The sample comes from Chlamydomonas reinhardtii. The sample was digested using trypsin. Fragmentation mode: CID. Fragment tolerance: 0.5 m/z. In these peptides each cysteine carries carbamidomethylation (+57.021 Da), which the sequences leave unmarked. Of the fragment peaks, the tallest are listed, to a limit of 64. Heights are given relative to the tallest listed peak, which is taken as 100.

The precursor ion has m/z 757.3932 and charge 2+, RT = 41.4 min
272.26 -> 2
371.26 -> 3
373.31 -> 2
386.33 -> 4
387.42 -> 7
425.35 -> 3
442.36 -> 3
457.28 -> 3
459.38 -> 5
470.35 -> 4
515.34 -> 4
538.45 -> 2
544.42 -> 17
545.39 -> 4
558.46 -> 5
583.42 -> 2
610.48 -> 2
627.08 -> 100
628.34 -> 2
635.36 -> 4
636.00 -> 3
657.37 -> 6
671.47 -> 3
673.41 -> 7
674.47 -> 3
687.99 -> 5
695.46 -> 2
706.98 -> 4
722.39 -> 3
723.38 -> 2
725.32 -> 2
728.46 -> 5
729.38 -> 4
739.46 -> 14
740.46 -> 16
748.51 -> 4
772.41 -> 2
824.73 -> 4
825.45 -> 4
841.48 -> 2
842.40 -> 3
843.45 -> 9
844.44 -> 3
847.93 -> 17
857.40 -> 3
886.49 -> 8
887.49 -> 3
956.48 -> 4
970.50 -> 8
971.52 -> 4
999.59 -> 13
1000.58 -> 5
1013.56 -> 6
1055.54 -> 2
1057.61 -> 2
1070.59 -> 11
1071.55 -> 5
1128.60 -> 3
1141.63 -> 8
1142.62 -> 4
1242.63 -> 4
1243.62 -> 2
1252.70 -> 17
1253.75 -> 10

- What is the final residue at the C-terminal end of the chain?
  It is arginine (R).

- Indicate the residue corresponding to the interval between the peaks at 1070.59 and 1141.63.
  The distance between the peaks is 71.04, which fits the residue mass of alanine (A), 71.04.

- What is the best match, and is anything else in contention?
  MLQAGGLDAISANPR (prob. 99%)

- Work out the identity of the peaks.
  272.26 → y2
373.31 → b3
386.33 → y3
457.28 → y4
544.42 → y5
545.39 → y5 isotope
635.36 → y13++
657.37 → y6
671.47 → b7
728.46 → y7
748.51 → precursor-H2O++
825.45 → y8-H2O
843.45 → y8
844.44 → y8 isotope
857.40 → b9
956.48 → y9
970.50 → b10
971.52 → b10 isotope
1013.56 → y10
1057.61 → b11
1070.59 → y11
1071.55 → y11 isotope
1128.60 → b12
1141.63 → y12
1142.62 → y12 isotope
1242.63 → b13
1243.62 → b13 isotope
1252.70 → y13-NH3
1253.75 → y13-NH3 isotope

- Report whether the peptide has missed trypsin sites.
  It has none.

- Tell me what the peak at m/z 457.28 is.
  For m/z 457.28, the assignment is y4: the last 4 residues (ANPR), charge 1+.

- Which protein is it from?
  Carbohydrate kinase PfkB domain-containing protein (CHLRE_13g561850v5, A0A2K3CZ34), residues 334 to 348.

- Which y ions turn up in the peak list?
  y2, y3, y4, y5, y6, y7, y8, y9, y10, y11, y12 and y13.